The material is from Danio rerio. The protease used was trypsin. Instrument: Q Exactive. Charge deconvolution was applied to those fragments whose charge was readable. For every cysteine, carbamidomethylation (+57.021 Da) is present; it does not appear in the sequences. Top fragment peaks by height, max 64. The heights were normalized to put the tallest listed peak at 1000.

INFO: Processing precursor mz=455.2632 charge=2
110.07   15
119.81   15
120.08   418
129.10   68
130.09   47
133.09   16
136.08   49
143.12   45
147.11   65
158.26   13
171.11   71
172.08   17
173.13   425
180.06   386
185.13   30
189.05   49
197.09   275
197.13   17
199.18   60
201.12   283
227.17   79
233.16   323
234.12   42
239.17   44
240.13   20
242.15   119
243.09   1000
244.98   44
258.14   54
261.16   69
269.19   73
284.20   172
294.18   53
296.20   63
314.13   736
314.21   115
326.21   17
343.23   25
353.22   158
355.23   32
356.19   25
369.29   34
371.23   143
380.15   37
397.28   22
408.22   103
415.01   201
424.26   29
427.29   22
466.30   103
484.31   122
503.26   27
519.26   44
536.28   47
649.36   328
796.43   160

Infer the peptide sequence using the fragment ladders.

In neutral form, the 2+ precursor at m/z 455.2632 has a mass of 908.512 Da.

y-ion series, C-terminus onward, starting at 19.018 (water plus a proton):
y1 147.11: +128.09 = K
y2 294.18: +147.07 = F
y3 408.22: +114.04 = N
y4 536.28: +128.06 = Q
y5 649.36: +113.08 = L/I
y6 796.43: +147.07 = F
The whole peptide (MH+) lies 113.09 above the last y ion, matching L/I

matched_peptide = LFLQNFK; calculated_mass = 908.512 Da. The masses do not tell L from I, so that choice is not read from the ladders.

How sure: high, 99%
Fragment ions:
mz,ion
147.11,y1
294.18,y2
408.22,y3
536.28,y4
649.36,y5
796.43,y6
261.16,b2
129.10,y1-18
130.09,y1-17
519.26,y4-17
233.16,a2
356.19,int. LQN
503.26,int. FLQN
120.08,imm(F)